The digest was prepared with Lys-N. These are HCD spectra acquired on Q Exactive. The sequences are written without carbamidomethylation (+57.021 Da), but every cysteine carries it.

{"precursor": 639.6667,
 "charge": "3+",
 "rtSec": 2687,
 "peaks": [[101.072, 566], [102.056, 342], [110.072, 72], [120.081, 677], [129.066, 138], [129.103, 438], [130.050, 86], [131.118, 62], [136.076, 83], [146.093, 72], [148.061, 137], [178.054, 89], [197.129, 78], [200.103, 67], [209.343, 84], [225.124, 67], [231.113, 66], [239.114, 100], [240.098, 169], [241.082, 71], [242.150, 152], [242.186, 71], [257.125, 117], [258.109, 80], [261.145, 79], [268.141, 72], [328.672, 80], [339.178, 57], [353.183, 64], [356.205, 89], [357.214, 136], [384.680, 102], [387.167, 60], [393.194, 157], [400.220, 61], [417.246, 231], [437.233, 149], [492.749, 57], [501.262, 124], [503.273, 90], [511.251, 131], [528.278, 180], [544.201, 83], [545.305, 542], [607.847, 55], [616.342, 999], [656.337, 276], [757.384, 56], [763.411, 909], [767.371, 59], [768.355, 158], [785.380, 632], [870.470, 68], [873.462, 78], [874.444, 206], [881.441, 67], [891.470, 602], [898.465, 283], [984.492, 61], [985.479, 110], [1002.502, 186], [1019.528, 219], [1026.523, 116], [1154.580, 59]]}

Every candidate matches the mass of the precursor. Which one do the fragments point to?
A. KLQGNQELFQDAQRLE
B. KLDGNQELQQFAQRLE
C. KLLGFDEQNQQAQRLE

Best fit: B

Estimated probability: 0.99
Peak assignments:
101.072: Q immonium
102.056: E immonium
120.081: F immonium
130.050: y1-18
148.061: y1
200.103: int(AQ)
240.098: int(QE-18)
242.150: int(LQ)
242.186: b2
257.125: int(QQ)
258.109: int(QE)
261.145: y2
328.672: b6(2+)
356.205: int(AQR)
357.214: b3
384.680: b7-17(2+)
393.194: b7(2+)
400.220: y3-17
417.246: y3
437.233: y7-18(2+)
501.262: y8-18(2+)
503.273: int(FAQR)
511.251: b5-17
528.278: b5
545.305: y4
616.342: y5
656.337: b6
757.384: a7
763.411: y6
767.371: b7-18
768.355: b7-17
785.380: b7
870.470: a8
873.462: y7-18
874.444: y7-17
881.441: b8-17
891.470: y7
898.465: b8
1002.502: y8-17
1019.528: y8
1026.523: b9
1154.580: b10